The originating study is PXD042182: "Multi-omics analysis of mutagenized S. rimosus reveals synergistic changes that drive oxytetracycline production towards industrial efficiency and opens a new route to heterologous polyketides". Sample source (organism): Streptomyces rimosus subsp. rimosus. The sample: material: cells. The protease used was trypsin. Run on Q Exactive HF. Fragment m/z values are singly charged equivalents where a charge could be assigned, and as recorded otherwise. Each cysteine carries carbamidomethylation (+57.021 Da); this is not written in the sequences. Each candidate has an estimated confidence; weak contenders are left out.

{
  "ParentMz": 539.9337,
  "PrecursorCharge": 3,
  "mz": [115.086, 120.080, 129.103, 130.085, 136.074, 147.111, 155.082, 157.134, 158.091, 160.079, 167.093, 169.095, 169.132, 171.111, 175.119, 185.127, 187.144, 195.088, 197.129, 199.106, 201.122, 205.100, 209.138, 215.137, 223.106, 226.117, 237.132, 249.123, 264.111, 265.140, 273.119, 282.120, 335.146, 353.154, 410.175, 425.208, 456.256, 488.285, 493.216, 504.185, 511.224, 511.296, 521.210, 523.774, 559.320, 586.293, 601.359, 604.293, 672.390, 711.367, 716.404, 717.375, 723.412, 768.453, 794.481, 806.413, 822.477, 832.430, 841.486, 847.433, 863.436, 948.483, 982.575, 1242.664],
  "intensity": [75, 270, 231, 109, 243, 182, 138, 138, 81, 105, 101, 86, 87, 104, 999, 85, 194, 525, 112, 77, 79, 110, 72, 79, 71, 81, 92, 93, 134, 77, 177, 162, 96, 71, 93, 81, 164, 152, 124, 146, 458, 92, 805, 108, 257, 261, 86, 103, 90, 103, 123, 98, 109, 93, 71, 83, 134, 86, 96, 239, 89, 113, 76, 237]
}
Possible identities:
- TAHGFSDTELAELAR (confidence 0.60)
Assignments:
120.080	imm. F
155.082	b2-H2O
158.091	y1-NH3
175.119	y1
488.285	y4
559.320	y5